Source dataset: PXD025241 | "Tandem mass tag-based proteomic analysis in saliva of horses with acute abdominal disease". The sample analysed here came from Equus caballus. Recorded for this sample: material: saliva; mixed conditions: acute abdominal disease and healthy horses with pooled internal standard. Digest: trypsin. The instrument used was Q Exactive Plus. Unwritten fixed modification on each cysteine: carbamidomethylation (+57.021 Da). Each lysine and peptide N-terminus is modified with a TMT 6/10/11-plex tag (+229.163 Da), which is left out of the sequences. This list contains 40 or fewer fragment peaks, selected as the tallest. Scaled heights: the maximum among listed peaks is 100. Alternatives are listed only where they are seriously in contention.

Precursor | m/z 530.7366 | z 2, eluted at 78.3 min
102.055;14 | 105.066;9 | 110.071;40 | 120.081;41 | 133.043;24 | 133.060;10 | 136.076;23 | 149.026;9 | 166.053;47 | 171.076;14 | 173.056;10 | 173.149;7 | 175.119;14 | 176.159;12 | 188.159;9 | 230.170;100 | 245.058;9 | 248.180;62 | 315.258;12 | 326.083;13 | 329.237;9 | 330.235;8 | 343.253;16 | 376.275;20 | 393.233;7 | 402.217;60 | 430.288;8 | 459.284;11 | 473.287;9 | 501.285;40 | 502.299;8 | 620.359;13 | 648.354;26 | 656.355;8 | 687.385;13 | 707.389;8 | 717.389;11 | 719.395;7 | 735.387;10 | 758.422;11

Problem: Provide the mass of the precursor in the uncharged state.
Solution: In daltons, 1059.459, from (m/z − 1.00728) × 2.

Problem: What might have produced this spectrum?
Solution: GDVFSCM[Oxidation]
Posterior probability: 0.99

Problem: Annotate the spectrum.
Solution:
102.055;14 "y1-CH4SO" | 105.066;9 "unknown" | 110.071;40 "unknown" | 120.081;41 "immonium F" | 133.043;24 "immonium C(cam)" | 133.060;10 "unknown" | 136.076;23 "unknown" | 149.026;9 "unknown" | 166.053;47 "y1" | 171.076;14 "unknown" | 173.056;10 "unknown" | 173.149;7 "unknown" | 175.119;14 "unknown" | 176.159;12 "unknown" | 188.159;9 "unknown" | 230.170;100 "cleaved tag" | 245.058;9 "unknown" | 248.180;62 "unknown" | 315.258;12 "unknown" | 326.083;13 "y2" | 329.237;9 "unknown" | 330.235;8 "unknown" | 343.253;16 "unknown" | 376.275;20 "unknown" | 393.233;7 "unknown" | 402.217;60 "b2" | 430.288;8 "unknown" | 459.284;11 "unknown" | 473.287;9 "a3" | 501.285;40 "b3" | 502.299;8 "unknown" | 620.359;13 "a4" | 648.354;26 "b4" | 656.355;8 "unknown" | 687.385;13 "unknown" | 707.389;8 "a5" | 717.389;11 "unknown" | 719.395;7 "unknown" | 735.387;10 "b5" | 758.422;11 "unknown"

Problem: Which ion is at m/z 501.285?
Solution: The peak at m/z 501.285 belongs to b3, i.e. the first 3 residues (GDV), charge 1+.

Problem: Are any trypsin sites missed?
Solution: There are none.

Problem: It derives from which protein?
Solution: Ig-like domain-containing protein (A0A9L0SDG9), residues 340 to 346; it is shared, with other genes numbering 8.

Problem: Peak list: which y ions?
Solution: y1 and y2.